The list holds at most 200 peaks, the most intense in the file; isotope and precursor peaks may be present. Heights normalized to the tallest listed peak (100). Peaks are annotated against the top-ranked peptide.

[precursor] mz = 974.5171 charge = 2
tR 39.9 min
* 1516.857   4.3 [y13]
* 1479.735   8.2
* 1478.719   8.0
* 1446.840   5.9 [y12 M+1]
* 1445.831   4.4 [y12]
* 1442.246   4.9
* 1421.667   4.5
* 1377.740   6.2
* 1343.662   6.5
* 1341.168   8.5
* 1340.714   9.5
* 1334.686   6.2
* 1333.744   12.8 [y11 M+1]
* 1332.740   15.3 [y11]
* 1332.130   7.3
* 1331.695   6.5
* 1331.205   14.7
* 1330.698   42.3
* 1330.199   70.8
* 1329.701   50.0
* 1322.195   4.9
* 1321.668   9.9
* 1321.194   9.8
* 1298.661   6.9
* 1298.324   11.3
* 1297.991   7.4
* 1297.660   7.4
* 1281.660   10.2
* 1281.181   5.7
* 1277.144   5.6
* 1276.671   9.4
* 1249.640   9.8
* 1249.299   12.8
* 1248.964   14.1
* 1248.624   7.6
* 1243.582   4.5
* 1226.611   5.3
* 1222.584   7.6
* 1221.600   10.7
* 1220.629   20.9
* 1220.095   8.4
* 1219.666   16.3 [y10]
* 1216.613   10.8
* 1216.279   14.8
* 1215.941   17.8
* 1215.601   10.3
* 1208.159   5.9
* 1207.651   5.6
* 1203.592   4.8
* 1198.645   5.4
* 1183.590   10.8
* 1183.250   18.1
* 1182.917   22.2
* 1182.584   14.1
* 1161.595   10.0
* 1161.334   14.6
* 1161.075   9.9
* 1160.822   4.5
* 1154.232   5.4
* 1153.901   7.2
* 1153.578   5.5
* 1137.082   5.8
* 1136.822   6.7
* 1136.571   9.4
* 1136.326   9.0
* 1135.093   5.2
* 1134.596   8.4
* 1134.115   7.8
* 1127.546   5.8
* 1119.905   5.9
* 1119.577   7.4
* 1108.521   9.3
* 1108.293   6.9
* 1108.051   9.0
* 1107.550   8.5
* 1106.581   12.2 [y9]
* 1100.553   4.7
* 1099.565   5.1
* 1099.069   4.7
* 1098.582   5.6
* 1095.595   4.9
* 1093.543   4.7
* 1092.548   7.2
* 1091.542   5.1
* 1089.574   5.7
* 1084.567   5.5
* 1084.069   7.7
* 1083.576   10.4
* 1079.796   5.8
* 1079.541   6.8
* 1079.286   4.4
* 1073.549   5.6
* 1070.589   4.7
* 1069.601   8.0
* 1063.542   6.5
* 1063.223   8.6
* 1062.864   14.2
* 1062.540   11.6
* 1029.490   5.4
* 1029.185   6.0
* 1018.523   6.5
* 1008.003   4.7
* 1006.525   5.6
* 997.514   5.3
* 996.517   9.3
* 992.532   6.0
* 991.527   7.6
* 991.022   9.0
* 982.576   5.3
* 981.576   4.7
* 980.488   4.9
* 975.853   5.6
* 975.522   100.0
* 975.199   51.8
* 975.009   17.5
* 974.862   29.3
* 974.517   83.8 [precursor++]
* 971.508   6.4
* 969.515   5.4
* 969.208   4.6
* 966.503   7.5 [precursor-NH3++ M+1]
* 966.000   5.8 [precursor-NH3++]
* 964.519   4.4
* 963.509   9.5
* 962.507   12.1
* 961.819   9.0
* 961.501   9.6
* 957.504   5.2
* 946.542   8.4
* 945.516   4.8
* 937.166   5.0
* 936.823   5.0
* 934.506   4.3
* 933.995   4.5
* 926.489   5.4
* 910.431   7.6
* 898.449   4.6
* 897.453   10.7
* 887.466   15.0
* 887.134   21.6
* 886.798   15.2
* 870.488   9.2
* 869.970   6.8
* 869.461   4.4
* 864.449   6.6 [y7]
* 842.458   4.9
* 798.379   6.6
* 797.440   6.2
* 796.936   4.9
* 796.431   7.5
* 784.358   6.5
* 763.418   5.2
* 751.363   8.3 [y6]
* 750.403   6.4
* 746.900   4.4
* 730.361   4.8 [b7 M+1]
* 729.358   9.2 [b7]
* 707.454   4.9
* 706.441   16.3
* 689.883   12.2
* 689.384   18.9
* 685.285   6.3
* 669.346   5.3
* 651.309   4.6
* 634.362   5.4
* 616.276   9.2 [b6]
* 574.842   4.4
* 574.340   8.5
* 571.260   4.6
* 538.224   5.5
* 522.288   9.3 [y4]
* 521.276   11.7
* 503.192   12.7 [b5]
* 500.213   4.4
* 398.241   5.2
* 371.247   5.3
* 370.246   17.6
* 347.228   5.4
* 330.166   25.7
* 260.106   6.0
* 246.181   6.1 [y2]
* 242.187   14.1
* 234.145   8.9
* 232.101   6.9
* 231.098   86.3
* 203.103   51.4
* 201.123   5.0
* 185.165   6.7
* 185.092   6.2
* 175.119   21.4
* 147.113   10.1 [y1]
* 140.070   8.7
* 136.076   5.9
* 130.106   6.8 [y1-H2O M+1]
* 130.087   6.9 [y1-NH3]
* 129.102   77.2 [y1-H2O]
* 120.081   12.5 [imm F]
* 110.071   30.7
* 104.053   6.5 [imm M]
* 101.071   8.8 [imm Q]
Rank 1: GDMQALLLNKINDEFVK
Confidence: probable, 90%
Calculated mass: 1947.0135 Da | Explained intensity: 16% | Source protein: Hyalurononglucosaminidase (Amuc_0052, B2ULA9) | Species: Akkermansia muciniphila | Neutral mass: 1947.020 Da

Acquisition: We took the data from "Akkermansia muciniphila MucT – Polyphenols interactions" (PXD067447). Taxonomy: Akkermansia muciniphila ATCC BAA-835. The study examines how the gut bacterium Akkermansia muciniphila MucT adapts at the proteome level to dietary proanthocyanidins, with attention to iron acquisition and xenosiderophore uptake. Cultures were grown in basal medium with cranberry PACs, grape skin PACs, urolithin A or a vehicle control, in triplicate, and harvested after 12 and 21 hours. Sample details: strain: MucT (ATCC BAA-835); material: cells; medium: basal medium; treatment: vehicle control; time: 21 h. Proteolysis was carried out with trypsin. Precursors were fragmented using HCD; instrument: Orbitrap Exploris 480.